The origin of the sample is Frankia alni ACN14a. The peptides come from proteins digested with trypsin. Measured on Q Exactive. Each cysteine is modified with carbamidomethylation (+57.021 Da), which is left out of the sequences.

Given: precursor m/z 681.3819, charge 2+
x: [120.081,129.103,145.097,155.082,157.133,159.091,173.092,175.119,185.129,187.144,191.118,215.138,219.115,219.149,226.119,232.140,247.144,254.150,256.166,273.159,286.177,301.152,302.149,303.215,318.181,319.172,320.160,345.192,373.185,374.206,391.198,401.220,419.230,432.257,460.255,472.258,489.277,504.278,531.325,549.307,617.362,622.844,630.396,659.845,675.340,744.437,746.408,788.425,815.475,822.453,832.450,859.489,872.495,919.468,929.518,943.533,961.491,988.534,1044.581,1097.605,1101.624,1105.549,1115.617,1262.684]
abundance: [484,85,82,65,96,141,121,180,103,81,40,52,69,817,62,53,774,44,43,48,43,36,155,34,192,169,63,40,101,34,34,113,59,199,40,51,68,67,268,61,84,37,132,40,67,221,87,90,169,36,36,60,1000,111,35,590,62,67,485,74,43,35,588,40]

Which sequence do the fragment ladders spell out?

In neutral form, the 2+ precursor at m/z 681.3819 has a mass of 1360.749 Da.

From a start of water plus a proton (19.018), the y ions read from the C-terminal end:
y1 175.119: +156.101 = R
y2 232.140: +57.021 = G
y3 319.172: +87.032 = S
y4 432.257: +113.085 = L/I
y5 531.325: +99.068 = V
y6 630.396: +99.071 = V
y7 744.437: +114.041 = N
y8 815.475: +71.038 = A
y9 872.495: +57.020 = G
y10 943.533: +71.038 = A
y11 1044.581: +101.048 = T
y12 1115.617: +71.036 = A
y13 1262.684: +147.067 = F
Difference between MH+ and the last y ion: 99.07 = V

b series | from N-terminus | start H+ (1.007):
b2 247.144: +246.137 = possibly F + V (order not shown)
b3 318.181: +71.037 = A
b4 419.230: +101.049 = T

This spectrum was matched to VFATAGANVVLSGR, which has a computed mass of 1360.746 Da. The ladders do not distinguish L from I.

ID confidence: 99%
Identified fragments: 872.495 -> y9 | 219.149 -> a2 | 247.144 -> b2 | 943.533 -> y10 | 1115.617 -> y12 | 1044.581 -> y11 | 120.081 -> immonium F | 531.325 -> y5 | 744.437 -> y7 | 432.257 -> y4 | 318.181 -> b3 | 175.119 -> y1 | 319.172 -> y3 | 815.475 -> y8 | 302.149 -> y3-17 | 630.396 -> y6 | 173.092 -> internal AT | 401.220 -> b4-18 | 145.097 -> internal AT-28 | 1097.605 -> y12-18 | 219.115 -> internal FA | 155.082 -> internal AT-18 | 320.160 -> internal FAT | 549.307 -> y12-18^2+ | 419.230 -> b4 | 232.140 -> y2 | 472.258 -> b5-18 | 1262.684 -> y13 | 191.118 -> internal FA-28 | 622.844 -> y13-18^2+ | 301.152 -> internal ATAG | 391.198 -> internal FATA
Looks chimeric with: LATLNDKGKLEIELTVER, charge 3, m/z 681.39; its peaks: 185.129 -> b2 | 286.177 -> b3 | 504.278 -> y4 | 617.362 -> y5 | 746.408 -> y6 | 859.489 -> y7 | 988.534 -> y8